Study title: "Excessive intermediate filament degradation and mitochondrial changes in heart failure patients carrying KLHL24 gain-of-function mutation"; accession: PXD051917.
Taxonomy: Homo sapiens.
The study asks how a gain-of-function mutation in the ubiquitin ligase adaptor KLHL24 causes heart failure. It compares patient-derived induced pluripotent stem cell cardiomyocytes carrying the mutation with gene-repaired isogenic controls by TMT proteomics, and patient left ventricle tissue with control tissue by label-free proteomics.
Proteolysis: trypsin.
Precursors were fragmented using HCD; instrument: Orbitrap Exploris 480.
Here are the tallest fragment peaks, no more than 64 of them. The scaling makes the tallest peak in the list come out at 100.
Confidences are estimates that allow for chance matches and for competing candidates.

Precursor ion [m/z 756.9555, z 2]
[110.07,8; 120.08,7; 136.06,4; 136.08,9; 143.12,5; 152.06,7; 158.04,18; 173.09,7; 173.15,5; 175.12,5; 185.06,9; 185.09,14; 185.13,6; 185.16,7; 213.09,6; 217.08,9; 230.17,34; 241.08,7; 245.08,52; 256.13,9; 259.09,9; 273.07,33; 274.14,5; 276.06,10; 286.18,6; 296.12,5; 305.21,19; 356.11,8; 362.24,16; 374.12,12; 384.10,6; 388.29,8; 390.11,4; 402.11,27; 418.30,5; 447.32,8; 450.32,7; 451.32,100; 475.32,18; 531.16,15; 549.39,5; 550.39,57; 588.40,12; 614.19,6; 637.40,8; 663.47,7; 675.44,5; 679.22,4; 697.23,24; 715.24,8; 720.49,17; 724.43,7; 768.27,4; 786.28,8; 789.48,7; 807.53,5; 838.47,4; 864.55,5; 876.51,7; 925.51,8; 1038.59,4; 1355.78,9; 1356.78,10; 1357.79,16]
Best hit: (tmtpro)-GILSNSWK(tmtpro) (prob. 99%)
PTMs: a TMTpro tag on the N-terminus and a TMTpro tag on K8; Elemental formula: C57[13C]14H115N13[15N]4O18; Share of listed intensity explained: 28%; Cleavages seen: 7 of 7; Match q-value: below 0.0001; Source protein: Nuclear cap-binding protein subunit 3 (NCBP3, Q53F19); Protein's organism: Homo sapiens; Neutral mass: 1511.896 Da; Residues the ladder does not order: none
Annotated peaks:
[110.07,8 = unassigned; 120.08,7 = unassigned; 136.06,4 = unassigned; 136.08,9 = unassigned; 143.12,5 = unassigned; 152.06,7 = unassigned; 158.04,18 = unassigned; 173.09,7 = unassigned; 173.15,5 = unassigned; 175.12,5 = unassigned; 185.06,9 = unassigned; 185.09,14 = unassigned; 185.13,6 = unassigned; 185.16,7 = unassigned; 213.09,6 = unassigned; 217.08,9 = unassigned; 230.17,34 = unassigned; 241.08,7 = unassigned; 245.08,52 = unassigned; 256.13,9 = unassigned; 259.09,9 = unassigned; 273.07,33 = unassigned; 274.14,5 = unassigned; 276.06,10 = unassigned; 286.18,6 = unassigned; 296.12,5 = unassigned; 305.21,19 = whole tag; 356.11,8 = unassigned; 362.24,16 = b1; 374.12,12 = unassigned; 384.10,6 = unassigned; 388.29,8 = unassigned; 390.11,4 = unassigned; 402.11,27 = unassigned; 418.30,5 = unassigned; 447.32,8 = a2; 450.32,7 = unassigned; 451.32,100 = y1; 475.32,18 = b2; 531.16,15 = unassigned; 549.39,5 = unassigned; 550.39,57 = unassigned; 588.40,12 = b3; 614.19,6 = unassigned; 637.40,8 = y2; 663.47,7 = unassigned; 675.44,5 = b4; 679.22,4 = unassigned; 697.23,24 = unassigned; 715.24,8 = unassigned; 720.49,17 = unassigned; 724.43,7 = y3; 768.27,4 = unassigned; 786.28,8 = unassigned; 789.48,7 = b5; 807.53,5 = unassigned; 838.47,4 = y4; 864.55,5 = unassigned; 876.51,7 = b6; 925.51,8 = y5; 1038.59,4 = y6; 1355.78,9 = unassigned; 1356.78,10 = unassigned; 1357.79,16 = unassigned]